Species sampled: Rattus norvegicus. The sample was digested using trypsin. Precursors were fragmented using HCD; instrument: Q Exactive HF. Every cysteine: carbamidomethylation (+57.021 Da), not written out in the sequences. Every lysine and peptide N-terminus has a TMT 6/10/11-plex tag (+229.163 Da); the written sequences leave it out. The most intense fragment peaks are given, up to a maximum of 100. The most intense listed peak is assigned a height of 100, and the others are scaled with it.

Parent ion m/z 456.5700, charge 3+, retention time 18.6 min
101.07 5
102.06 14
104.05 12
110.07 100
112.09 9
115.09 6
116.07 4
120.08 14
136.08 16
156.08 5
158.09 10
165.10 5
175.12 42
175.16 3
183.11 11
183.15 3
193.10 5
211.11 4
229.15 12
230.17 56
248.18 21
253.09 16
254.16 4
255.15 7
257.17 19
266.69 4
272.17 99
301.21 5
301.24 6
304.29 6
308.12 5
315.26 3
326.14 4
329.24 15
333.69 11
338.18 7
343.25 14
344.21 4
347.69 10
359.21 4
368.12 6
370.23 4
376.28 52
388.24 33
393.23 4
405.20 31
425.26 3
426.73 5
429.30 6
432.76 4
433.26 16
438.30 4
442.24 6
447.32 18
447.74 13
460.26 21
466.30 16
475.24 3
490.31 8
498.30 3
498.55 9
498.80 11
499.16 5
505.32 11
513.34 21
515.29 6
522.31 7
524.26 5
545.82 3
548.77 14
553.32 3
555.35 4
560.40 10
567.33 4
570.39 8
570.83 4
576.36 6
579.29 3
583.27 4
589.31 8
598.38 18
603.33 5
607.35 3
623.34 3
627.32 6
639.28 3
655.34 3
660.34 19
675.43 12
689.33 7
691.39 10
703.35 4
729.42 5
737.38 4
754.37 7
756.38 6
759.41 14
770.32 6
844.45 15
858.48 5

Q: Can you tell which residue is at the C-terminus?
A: Arginine (R)

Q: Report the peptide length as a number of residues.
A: The peptide is 10 residues long.

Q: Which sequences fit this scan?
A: {"ASPIMDHDPR": "very strong, 99%"}

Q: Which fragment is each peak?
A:
| m/z | ion |
|---|---|
| 104.05 | imm(M) |
| 110.07 | imm(H) |
| 112.09 | imm(R-NH3) |
| 158.09 | y1-NH3 |
| 175.12 | y1 |
| 230.17 | tag ion |
| 254.16 | y2-H2O |
| 255.15 | y2-NH3 |
| 272.17 | y2 |
| 301.21 | b1 |
| 368.12 | DHD internal |
| 370.23 | b2-H2O |
| 388.24 | b2 |
| 499.16 | MDHD internal |
| 524.26 | y4 |
| 548.77 | b8^2 |
| 598.38 | b4 |
| 639.28 | y5 |
| 729.42 | b5 |
| 770.32 | y6 |
| 844.45 | b6 |

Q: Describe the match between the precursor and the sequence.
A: Expected m/z 456.5695; deviation +1.1 ppm.

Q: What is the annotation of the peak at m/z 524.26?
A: The peak at m/z 524.26 comes from y4, that is, the last 4 residues (HDPR), charge 1+.

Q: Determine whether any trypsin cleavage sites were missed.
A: Missed sites: 0.

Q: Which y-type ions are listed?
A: y1, y2, y4, y5 and y6.